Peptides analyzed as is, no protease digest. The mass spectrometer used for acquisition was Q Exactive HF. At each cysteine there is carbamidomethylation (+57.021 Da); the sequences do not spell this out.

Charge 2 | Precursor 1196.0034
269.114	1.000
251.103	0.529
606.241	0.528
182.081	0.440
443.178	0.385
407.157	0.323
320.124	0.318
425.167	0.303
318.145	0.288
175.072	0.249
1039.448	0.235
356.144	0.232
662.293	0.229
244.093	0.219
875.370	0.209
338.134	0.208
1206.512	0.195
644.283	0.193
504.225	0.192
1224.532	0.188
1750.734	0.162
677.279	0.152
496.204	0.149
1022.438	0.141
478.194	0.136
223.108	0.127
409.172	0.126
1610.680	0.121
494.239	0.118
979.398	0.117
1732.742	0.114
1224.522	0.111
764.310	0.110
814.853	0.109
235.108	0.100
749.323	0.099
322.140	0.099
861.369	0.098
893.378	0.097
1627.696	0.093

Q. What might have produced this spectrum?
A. FSTWGTSGSQGQSTQSSAYSSSY
Match probability: 0.99
Alternatives: nothing close

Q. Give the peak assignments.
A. int(SS) 175.072 | y1 182.081 | b2 235.108 | y2-H2O 251.103 | y2 269.114 | b3-H2O 318.145 | int(SAY) 322.140 | y3-H2O 338.134 | y3 356.144 | int(SSAY) 409.172 | y4-H2O 425.167 | y4 443.178 | b4-H2O 504.225 | y5 606.241 | b6-H2O 662.293 | y6 677.279 | b7-H2O 749.323 | y7 764.310 | b9-H2O 893.378 | y9 979.398 | b10 1039.448 | b12-H2O 1206.512 | b12 1224.532 | b16-NH3 1610.680 | b16 1627.696

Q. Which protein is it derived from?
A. YTH domain-containing family protein 3 (YTHDF3, Q7Z739), residues 133 to 155.

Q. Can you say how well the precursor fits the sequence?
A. Theory gives m/z 1196.0040; the error is then -0.5 ppm.

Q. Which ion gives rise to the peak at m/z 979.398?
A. m/z 979.398 is labelled y9, which refers to the last 9 residues (QSSAYSSSY), charge 1+.

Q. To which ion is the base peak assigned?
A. Ion y2 is the peak at m/z 269.114: the last 2 residues (SY), charge 1+.